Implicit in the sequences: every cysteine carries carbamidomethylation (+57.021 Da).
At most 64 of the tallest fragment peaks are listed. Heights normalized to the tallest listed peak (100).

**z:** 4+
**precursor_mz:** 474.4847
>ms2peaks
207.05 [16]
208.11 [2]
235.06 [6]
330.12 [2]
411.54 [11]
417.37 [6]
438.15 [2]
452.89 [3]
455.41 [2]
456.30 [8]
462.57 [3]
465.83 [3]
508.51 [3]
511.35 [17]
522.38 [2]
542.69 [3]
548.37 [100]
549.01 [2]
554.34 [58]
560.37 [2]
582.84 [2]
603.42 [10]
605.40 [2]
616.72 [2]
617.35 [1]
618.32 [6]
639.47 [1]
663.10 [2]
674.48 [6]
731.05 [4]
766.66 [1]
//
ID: SFEAIDLHHNIYENGK[Label:13C(6)15N(2)]
Chance of being right: 99%
Also possible: none
PTMs: a heavy SILAC label on K16; Calculated mass: 1893.9101 Da; Precursor mass error: -0.2 ppm; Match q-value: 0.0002; Organism: Staphylococcus aureus
Annotated peaks:
mz,ion
207.05,a(2)+
235.06,b(2)+
411.54,y(10)+++
438.15,y(4)-NH3+
455.41,y(4)+
511.35,y(13)+++
548.37,b(5)+
554.34,y(14)+++
560.37,y(9)++
582.84,b(10)++
603.42,y(15)+++
618.32,y(5)+
674.48,y(11)++
731.05,y(12)++

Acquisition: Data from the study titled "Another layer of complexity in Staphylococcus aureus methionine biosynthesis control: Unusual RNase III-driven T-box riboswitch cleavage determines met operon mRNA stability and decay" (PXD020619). organism=Staphylococcus aureus subsp. aureus str. Newman. Conditions of this sample: strain: Newman; material: cells; medium: chemically defined medium without methionine; treatment: methionine addition after methionine deprivation; dose: 10 mM methionine. Peptides were produced with trypsin as the protease. Low-resolution MS/MS; allow 0.5 m/z on fragment masses.